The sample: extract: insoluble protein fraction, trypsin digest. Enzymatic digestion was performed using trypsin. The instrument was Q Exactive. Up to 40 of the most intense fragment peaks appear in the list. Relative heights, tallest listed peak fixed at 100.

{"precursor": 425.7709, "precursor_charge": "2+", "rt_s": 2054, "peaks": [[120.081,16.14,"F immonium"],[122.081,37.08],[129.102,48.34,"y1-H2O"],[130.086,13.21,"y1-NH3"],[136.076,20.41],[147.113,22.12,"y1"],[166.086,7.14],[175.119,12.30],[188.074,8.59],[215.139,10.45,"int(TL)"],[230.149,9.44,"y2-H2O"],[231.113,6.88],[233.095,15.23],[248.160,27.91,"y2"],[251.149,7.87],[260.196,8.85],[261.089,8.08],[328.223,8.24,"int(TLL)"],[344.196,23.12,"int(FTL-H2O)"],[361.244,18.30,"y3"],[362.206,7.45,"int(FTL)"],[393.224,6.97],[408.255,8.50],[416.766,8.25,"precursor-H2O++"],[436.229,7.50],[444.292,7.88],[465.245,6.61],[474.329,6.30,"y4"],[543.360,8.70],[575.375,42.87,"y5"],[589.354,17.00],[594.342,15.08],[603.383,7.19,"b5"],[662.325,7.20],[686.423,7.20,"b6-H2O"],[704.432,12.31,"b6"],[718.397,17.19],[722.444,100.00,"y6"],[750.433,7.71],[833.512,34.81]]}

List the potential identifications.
{"KFTLLTK": 0.90}

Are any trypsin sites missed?
1 found, after K1.

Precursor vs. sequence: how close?
From the calculated m/z, 425.7735, an error of -6.0 ppm follows.